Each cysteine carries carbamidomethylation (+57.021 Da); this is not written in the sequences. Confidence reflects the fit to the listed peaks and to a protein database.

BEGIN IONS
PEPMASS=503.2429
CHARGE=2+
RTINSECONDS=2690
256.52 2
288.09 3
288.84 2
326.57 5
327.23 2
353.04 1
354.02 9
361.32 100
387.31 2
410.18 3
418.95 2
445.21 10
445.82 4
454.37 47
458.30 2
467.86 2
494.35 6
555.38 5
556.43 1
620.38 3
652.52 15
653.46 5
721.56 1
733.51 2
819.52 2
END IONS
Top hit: ADS(+79.97)PPAVIR
Certainty: confident, 99%
Other possibilities: n/a
Modifications: phosphorylation on S3
Elemental formula: C40H69N12O16P
Theoretical neutral mass: 1004.4692 Da
Precursor error: +2.0 ppm
Bonds covered: 5 of 8
Source protein: Nascent polypeptide-associated complex subunit alpha, muscle-specific form (Naca, P70670)
Protein positions: 563-571
Order not fixed by the main ion series: A1-D2, P5-A6, I8-R9
Peaks accounted for:
- 288.09: y2
- 353.04: b4-H3PO4
- 354.02: b3
- 361.32: y7-H3PO4²⁺
- 387.31: y3
- 410.18: y7²⁺
- 418.95: y8-H3PO4²⁺
- 454.37: prec-H3PO4²⁺
- 494.35: prec-H2O²⁺
- 555.38: y5
- 556.43: y5 isotope
- 620.38: b7-H3PO4
- 652.52: y6
- 653.46: y6 isotope
- 721.56: y7-H3PO4
- 733.51: b8-H3PO4
- 819.52: y7

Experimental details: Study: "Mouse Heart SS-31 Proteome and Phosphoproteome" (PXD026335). The material is from Mus musculus. The study asks how aging changes the heart proteome and phosphoproteome in mice, and whether the mitochondria-targeted peptide elamipretide (SS-31) reverses these changes. Hearts from young mice, old mice, and old mice treated with elamipretide for 8 weeks were analysed by label-free shotgun proteomics. Sample conditions: material: heart; extract: phosphopeptide enrichment (Fe-IMAC); method: LTQ Orbitrap Velos, CID ion trap MS/MS. Proteolysis: trypsin. The experiment used CID for fragmentation. Fragment masses are of low resolution, good to about 0.5 m/z.